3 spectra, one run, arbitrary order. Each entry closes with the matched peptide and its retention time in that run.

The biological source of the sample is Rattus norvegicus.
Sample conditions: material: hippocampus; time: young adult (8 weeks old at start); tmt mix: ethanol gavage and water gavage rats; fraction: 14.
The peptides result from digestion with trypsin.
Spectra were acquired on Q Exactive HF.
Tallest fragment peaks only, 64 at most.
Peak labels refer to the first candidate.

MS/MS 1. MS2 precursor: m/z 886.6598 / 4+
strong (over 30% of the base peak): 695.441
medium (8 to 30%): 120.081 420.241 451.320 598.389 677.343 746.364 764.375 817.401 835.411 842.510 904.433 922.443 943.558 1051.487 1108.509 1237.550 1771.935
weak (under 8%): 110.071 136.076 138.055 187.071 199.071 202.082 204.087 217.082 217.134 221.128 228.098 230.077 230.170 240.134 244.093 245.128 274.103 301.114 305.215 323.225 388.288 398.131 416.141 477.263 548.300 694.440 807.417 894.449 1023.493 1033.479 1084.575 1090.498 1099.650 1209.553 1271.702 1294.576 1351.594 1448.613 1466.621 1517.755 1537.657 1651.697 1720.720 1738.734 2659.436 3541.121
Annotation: 695.441 y3; 835.411 b6; 842.510 y4; 451.320 y1; 943.558 y5; 598.389 y2; 1051.487 b8; 677.343 b4; 922.443 b7; 120.081 F immonium; 764.375 b5; 1237.550 b10; 817.401 b6-H2O; 746.364 b5-H2O; 420.241 b1; 904.433 b7-H2O; 1108.509 b9; 1033.479 b8-H2O; 548.300 b3; 217.134 internal FP-CO; 305.215 cleaved tag; 1466.621 b13; 1294.576 b11; 187.071 internal EG; 1537.657 b14; 1738.734 b16; 199.071 internal ES-H2O; 477.263 b2; 1090.498 b9-H2O; 1099.650 y7; 807.417 a6; 217.082 internal ES; 1448.613 b13-H2O; 230.077 internal GGD; 274.103 internal SEG; 1023.493 a8; 1351.594 b12; 1720.720 b16-H2O; 245.128 internal FP; 244.093 internal GEG; 301.114 internal DAN; 894.449 y15-H2O++; 1271.702 y9; 202.082 internal NS; 1651.697 b15; 1209.553 y22-H2O++
Best match: [TMTpro]-N[Deamidated]GAESASEGEGGDANSGSTDSSGDGVTFPFK[TMTpro]
Est. probability: 0.99
Close rivals: none in contention
Retention time: 77.3 min

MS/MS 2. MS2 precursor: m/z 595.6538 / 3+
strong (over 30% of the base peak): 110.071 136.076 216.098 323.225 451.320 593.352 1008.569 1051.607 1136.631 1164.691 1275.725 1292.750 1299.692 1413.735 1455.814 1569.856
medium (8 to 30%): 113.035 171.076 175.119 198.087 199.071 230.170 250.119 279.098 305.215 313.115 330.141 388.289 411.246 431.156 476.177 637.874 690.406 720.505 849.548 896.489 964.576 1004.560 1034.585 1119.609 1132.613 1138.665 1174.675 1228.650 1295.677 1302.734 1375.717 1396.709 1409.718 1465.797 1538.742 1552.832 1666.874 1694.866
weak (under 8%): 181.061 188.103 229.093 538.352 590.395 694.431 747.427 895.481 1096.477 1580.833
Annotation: 1164.691 y7; 1292.750 y8; 136.076 Y immonium; 1051.607 y6; 1455.814 y9; 216.098 b2; 1569.856 y10; 1275.725 y8-NH3; 451.320 y1; 849.548 y4; 305.215 cleaved tag; 720.505 y3; 1552.832 y10-NH3; 330.141 b3; 313.115 b3-NH3; 199.071 b2-NH3; 964.576 y5; 1666.874 y11-NH3; 476.177 b4-NH3; 637.874 y8-H2O++; 1034.585 y6-NH3; 198.087 b2-H2O; 229.093 internal NN; 590.395 y2-NH3; 188.103 a2
Best match: TNNYQLSDELRK[TMTpro]
Est. probability: 0.99
Close rivals: none in contention
Retention time: 41.2 min

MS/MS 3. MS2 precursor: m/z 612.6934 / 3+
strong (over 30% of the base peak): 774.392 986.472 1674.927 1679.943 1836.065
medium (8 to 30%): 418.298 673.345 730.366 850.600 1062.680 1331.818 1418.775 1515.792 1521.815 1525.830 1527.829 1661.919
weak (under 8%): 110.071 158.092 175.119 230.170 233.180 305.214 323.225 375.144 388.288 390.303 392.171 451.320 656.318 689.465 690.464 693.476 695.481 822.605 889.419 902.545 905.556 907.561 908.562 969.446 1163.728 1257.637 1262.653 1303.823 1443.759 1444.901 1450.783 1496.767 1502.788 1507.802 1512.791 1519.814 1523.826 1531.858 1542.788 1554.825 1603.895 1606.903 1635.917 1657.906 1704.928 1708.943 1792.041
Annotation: 1836.065 prec; 774.392 y7; 986.472 y9; 1062.680 b4; 673.345 y6; 1418.775 y10; 1331.818 b7; 850.600 b2; 418.298 b1; 1163.728 b5; 305.214 cleaved tag; 175.119 y1; 390.303 a1; 1444.901 b8; 889.419 y8; 375.144 y3-NH3; 822.605 a2; 969.446 y9-NH3; 656.318 y6-NH3; 392.171 y3; 158.092 y1-NH3; 1303.823 a7
Best match: [TMTpro]-LK[TMTpro]PDTPALC[Carbamidomethyl]GR
Est. probability: 0.99
Close rivals: none in contention
Retention time: 47.0 min